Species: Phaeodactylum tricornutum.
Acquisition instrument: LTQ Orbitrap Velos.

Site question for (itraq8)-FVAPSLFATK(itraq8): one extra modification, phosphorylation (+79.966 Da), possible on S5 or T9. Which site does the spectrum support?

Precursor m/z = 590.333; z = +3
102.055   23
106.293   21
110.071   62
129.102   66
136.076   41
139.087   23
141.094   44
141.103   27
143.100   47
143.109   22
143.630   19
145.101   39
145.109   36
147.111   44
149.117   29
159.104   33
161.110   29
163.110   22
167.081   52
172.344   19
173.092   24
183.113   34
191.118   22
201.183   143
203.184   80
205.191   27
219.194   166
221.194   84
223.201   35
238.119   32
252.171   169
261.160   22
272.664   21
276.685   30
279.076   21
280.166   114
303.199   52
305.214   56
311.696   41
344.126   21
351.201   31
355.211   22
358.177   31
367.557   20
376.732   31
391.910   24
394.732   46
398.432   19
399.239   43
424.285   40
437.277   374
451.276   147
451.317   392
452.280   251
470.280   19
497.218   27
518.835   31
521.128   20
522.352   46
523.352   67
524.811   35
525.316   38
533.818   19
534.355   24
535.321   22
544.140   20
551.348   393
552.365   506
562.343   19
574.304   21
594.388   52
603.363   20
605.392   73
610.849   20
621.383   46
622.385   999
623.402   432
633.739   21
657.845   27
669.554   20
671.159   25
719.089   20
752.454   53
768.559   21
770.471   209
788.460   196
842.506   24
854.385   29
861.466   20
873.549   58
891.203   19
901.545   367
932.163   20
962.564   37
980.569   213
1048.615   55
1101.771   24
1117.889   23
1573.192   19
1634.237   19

Modified at S5: (itraq8)-FVAPS(ph)LFATK(itraq8). When tested against y2 at 552.365, y3 at 623.402 and y4 at 770.471, the placement at S5 holds and the placement at T9 does not.

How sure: 0.99
Peak labels:
y1 +K(itraq8) 451.32
y2 +T 552.37
y2++ 276.69
y3 +A 623.40
y4 +F 770.47
y7++ +PS(ph)L 574.30
b1 +(itraq8)-F 452.28
b2 +V 551.35
b3 +A 622.39
y2-H2O 534.36
y3-H2O 605.39
y3-H2O++ 303.20
y4-H2O 752.45
y4-H2O++ 376.73
y7-H3PO4++ 525.32
b5-H3PO4 788.46
b6-H3PO4 901.55
b7-H3PO4 1048.62
a1 424.29
a2 523.35
a3 594.39
int AT 173.09
int LF 261.16
tag ion 305.21